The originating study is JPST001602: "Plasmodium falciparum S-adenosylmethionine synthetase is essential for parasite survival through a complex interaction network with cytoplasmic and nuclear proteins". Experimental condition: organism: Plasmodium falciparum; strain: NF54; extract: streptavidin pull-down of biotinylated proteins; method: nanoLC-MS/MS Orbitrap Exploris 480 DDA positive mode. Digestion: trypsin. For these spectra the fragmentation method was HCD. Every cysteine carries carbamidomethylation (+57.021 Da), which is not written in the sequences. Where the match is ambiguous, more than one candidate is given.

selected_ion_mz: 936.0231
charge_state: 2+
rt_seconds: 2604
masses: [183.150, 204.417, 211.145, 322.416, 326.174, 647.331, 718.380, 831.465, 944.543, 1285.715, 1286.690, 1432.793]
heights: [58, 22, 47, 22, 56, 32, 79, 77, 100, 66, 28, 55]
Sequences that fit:
* IDPLFNNIIIAGIN[Deamidated]SQK 0.65
* IDPLFNNIIIAGINSQ[Deamidated]K 0.15
Same sequence; the site is what is uncertain.
Observed mass: 1870.032 Da
Labelled peaks under the best match:
y7: 718.380
y8: 831.465
y9: 944.543
y12: 1285.715
y13: 1432.793
b3: 326.174
internal PL-CO: 183.150
internal PL: 211.145